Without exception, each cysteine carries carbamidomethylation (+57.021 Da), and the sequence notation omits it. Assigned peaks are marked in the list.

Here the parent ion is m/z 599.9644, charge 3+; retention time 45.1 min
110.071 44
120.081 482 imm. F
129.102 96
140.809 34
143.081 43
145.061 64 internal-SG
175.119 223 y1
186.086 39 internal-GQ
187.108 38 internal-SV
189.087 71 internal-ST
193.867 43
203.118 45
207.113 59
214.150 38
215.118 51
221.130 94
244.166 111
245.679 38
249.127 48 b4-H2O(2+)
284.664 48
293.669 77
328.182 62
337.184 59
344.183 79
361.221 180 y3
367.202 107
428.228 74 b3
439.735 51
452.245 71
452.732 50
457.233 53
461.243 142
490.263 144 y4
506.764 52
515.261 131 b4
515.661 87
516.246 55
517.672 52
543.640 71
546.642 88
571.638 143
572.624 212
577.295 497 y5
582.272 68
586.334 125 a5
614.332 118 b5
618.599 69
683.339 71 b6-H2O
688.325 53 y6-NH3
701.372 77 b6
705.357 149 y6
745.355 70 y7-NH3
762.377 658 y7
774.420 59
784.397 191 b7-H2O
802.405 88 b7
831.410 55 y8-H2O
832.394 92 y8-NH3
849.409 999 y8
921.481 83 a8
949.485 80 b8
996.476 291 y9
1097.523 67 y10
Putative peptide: RK(fo)DSVSTFSGQSESVR
Estimated probability: 85%
Alternatives: (fo)-RKDSVSTFSGQSESVR (5%)
Positional isomers that this scan does not fully resolve.
Elemental formula: C73H120N24O29; Precursor mass error: +3.4 ppm; Matched intensity: 68%; Source protein: GATOR2 complex protein WDR24 (WDR24, Q96S15); Position in protein: 152-167; Measured neutral mass: 1796.871 Da; Residues the ladder does not order: R1-D3, S14-V15

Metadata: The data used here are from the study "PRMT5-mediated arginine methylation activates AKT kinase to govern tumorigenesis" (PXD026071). This sample is of Homo sapiens origin. The study asks whether arginine methylation directly regulates AKT kinase activity and identifies PRMT5-mediated symmetric dimethylation of AKT1 at R391. For mass spectrometry, HA-AKT1 was expressed in HEK293T cells, immunoprecipitated, gel-purified and digested to map the methylation site. The sample: strain: HEK293T; material: cells; genotype: HA-AKT1 overexpression; time: 48 h post transfection; extract: HA immunoprecipitation, AKT1 gel band. For digestion, trypsin was used. Fragmentation by HCD; spectra measured on Orbitrap Fusion Lumos.